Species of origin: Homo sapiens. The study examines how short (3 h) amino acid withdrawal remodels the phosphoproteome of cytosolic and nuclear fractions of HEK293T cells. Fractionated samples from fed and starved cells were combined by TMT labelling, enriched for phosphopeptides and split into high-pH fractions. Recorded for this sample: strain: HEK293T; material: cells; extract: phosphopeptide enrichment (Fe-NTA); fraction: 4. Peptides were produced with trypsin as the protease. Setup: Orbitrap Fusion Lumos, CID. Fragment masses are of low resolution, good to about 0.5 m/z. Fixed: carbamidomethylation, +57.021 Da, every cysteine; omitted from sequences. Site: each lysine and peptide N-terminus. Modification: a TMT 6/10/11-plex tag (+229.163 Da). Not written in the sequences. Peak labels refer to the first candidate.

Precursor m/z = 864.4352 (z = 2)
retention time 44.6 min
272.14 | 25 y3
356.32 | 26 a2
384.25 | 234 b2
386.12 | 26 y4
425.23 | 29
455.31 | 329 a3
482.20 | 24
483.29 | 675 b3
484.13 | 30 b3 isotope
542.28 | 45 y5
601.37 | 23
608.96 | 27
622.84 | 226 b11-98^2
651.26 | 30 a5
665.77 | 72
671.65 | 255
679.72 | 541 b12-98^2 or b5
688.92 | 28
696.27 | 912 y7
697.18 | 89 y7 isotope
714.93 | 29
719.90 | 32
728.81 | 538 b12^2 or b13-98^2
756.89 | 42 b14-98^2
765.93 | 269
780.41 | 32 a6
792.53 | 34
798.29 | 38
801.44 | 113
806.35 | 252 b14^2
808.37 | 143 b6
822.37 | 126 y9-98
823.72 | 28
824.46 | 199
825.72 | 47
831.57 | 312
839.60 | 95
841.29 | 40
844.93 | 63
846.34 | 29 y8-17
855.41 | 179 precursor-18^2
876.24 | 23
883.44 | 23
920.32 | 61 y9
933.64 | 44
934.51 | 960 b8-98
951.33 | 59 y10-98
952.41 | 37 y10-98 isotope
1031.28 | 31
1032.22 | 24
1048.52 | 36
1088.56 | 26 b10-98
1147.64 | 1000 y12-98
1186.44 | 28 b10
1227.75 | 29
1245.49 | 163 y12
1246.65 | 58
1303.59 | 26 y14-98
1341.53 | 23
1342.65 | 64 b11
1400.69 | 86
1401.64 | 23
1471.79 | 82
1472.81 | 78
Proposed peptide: PGVPVEGS(ph)PGRNPGV [high]
Molecular formula: C69[13C]4H120N20[15N]O25P | Source protein: Metal transporter CNNM3 (CNNM3, Q8NE01)